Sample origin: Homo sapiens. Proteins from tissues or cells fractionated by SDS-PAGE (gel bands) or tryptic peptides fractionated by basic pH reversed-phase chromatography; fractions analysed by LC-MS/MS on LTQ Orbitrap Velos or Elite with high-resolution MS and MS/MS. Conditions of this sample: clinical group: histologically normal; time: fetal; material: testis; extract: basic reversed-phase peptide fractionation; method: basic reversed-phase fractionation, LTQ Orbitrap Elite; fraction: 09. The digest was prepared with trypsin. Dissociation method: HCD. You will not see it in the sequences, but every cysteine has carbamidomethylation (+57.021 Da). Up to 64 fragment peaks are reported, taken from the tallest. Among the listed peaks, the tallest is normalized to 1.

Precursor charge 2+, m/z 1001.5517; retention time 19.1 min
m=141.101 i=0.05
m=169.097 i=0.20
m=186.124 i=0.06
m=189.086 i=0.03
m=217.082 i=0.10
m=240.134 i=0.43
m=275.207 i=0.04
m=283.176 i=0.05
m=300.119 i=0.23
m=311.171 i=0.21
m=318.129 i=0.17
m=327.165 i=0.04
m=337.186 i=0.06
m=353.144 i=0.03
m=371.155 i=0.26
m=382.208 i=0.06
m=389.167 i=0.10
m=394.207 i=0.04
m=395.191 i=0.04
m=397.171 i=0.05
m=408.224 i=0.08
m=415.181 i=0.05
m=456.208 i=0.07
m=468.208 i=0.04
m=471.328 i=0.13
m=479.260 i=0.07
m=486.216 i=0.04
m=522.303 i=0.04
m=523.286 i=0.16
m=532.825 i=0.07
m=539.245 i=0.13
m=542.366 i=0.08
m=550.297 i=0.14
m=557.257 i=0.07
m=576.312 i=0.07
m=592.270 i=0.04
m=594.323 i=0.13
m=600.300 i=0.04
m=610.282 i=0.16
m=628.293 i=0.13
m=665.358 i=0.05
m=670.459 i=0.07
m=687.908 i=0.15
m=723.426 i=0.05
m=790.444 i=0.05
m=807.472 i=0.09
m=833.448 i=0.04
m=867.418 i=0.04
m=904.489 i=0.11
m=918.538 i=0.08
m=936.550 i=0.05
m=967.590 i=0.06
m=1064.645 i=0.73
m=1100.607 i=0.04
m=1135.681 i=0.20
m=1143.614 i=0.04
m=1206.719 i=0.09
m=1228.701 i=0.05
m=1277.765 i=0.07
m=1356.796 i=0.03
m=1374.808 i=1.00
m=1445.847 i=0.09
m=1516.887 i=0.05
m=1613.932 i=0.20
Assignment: SETAPAAPAAAPPAEKAPVKK [firm]
Theoretical neutral mass: 2001.0895 Da
Error: -0.3 ppm
Bond coverage: 15 of 20
Organism: Homo sapiens
Order not fixed by the main ion series: S1-E2, P13-E15, P18-V19
Annotation:
m=141.101 i=0.05 [AP-CO internal]
m=169.097 i=0.20 [AP internal]
m=186.124 i=0.06 [?]
m=189.086 i=0.03 [a2]
m=217.082 i=0.10 [b2]
m=240.134 i=0.43 [APA internal]
m=275.207 i=0.04 [y2]
m=283.176 i=0.05 [?]
m=300.119 i=0.23 [b3-H2O]
m=311.171 i=0.21 [APAA internal]
m=318.129 i=0.17 [b3]
m=327.165 i=0.04 [?]
m=337.186 i=0.06 [PAAP internal]
m=353.144 i=0.03 [?]
m=371.155 i=0.26 [b4-H2O]
m=382.208 i=0.06 [?]
m=389.167 i=0.10 [b4]
m=394.207 i=0.04 [?]
m=395.191 i=0.04 [PPAE internal]
m=397.171 i=0.05 [?]
m=408.224 i=0.08 [PAAPA internal]
m=415.181 i=0.05 [?]
m=456.208 i=0.07 [?]
m=468.208 i=0.04 [b5-H2O]
m=471.328 i=0.13 [y4]
m=479.260 i=0.07 [PAAPAA internal]
m=486.216 i=0.04 [b5]
m=522.303 i=0.04 [?]
m=523.286 i=0.16 [PPAEK internal]
m=532.825 i=0.07 [y10^2+]
m=539.245 i=0.13 [b6-H2O]
m=542.366 i=0.08 [y5]
m=550.297 i=0.14 [?]
m=557.257 i=0.07 [b6]
m=576.312 i=0.07 [?]
m=592.270 i=0.04 [?]
m=594.323 i=0.13 [PPAEKA internal]
m=600.300 i=0.04 [a7]
m=610.282 i=0.16 [b7-H2O]
m=628.293 i=0.13 [b7]
m=665.358 i=0.05 [?]
m=670.459 i=0.07 [y6]
m=687.908 i=0.15 [y14^2+]
m=723.426 i=0.05 [y15^2+]
m=790.444 i=0.05 [?]
m=807.472 i=0.09 [y17^2+]
m=833.448 i=0.04 [?]
m=867.418 i=0.04 [b10]
m=904.489 i=0.11 [?]
m=918.538 i=0.08 [?]
m=936.550 i=0.05 [?]
m=967.590 i=0.06 [y9]
m=1064.645 i=0.73 [y10]
m=1100.607 i=0.04 [?]
m=1135.681 i=0.20 [y11]
m=1143.614 i=0.04 [?]
m=1206.719 i=0.09 [y12]
m=1228.701 i=0.05 [?]
m=1277.765 i=0.07 [y13]
m=1356.796 i=0.03 [y14-H2O]
m=1374.808 i=1.00 [y14]
m=1445.847 i=0.09 [y15]
m=1516.887 i=0.05 [y16]
m=1613.932 i=0.20 [y17]